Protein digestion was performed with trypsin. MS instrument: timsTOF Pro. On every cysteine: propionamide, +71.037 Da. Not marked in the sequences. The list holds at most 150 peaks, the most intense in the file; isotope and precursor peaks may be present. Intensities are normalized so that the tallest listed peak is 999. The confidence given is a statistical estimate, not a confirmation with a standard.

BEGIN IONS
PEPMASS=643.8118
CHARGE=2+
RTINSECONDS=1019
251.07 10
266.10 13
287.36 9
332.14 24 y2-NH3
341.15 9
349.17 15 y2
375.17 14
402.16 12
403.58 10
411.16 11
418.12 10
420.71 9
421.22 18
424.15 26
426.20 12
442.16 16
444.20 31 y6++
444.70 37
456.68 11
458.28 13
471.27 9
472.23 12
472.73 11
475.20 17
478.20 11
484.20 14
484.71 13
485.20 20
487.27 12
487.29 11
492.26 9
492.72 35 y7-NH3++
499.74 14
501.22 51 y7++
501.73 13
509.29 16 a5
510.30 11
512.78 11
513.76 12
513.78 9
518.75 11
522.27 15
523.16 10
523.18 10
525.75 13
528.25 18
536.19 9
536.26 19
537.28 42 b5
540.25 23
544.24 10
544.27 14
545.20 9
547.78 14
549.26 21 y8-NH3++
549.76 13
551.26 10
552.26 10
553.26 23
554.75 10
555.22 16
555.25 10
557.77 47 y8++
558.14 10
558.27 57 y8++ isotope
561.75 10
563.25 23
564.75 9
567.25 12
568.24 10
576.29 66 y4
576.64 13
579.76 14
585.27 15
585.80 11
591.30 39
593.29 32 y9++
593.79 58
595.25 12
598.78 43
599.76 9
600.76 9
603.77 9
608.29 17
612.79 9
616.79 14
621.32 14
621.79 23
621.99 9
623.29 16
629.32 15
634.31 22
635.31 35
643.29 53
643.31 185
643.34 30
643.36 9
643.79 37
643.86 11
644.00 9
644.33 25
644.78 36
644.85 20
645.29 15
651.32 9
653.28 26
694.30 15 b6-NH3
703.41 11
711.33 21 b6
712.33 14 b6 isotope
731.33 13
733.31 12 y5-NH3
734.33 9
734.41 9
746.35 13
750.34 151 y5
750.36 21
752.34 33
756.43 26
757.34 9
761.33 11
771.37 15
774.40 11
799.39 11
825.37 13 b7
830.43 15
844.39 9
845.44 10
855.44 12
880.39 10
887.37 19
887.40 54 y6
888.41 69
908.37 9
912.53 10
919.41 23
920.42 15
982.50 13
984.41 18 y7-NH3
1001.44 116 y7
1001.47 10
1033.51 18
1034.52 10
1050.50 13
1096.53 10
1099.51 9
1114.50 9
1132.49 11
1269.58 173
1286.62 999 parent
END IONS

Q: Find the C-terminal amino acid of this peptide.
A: Arginine (R)

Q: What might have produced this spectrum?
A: TALNHCNLCR
Posterior probability: 0.99
Other contenders: none

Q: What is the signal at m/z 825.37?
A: m/z 825.37 is b7: the first 7 residues (TALNHCN), charge 1+.

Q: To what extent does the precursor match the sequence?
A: Computed m/z 643.8083, giving +5.5 ppm error.

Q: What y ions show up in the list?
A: y2, y4, y5, y6, y7, y8 and y9.

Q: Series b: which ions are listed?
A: b5, b6 and b7.